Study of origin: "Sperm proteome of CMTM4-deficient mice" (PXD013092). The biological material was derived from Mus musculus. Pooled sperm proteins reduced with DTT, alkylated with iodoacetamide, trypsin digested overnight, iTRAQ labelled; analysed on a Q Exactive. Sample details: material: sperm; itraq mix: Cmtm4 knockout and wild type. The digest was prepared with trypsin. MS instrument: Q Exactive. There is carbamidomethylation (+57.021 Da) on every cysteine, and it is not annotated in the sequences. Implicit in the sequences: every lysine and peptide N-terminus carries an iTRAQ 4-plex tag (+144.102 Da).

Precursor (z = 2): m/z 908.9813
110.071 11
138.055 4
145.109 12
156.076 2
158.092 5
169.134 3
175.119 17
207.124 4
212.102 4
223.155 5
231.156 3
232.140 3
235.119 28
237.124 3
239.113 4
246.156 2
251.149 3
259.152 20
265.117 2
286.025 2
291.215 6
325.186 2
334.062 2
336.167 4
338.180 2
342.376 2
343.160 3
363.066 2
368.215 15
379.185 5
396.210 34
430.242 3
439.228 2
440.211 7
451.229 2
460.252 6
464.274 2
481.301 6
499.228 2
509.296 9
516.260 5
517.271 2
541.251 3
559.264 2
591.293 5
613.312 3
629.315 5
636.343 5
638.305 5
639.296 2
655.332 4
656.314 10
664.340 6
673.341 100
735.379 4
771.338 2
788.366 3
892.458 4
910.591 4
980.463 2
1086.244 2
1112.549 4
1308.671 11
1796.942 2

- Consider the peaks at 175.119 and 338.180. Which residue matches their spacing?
  The residue matching the gap of 163.061 is tyrosine (Y), residue mass 163.063.

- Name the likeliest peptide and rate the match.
  NHLPVPNLDPHTYR
How sure: confident, 99%

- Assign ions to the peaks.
  110.071 -> Imm-H; 145.109 -> tag ion; 158.092 -> y1-17; 175.119 -> y1; 207.124 -> internal-PH-28; 212.102 -> internal-PN; 223.155 -> internal-HL-28; 231.156 -> a1; 235.119 -> internal-PH; 237.124 -> internal-TY-28; 239.113 -> internal-HT; 251.149 -> internal-HL; 259.152 -> b1; 265.117 -> internal-TY; 325.186 -> internal-PNL; 336.167 -> internal-PHT; 338.180 -> y2; 343.160 -> internal-NLD; 368.215 -> a2; 379.185 -> b2-17; 396.210 -> b2; 439.228 -> y3; 440.211 -> internal-PNLD; 451.229 -> y7^2; 481.301 -> a3; 499.228 -> internal-PHTY; 509.296 -> b3; 559.264 -> y4-17; 655.332 -> y5-18; 656.314 -> y5-17; 673.341 -> y5; 771.338 -> y6-17; 788.366 -> y6; 1112.549 -> y9; 1308.671 -> y11

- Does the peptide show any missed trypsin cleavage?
  Zero.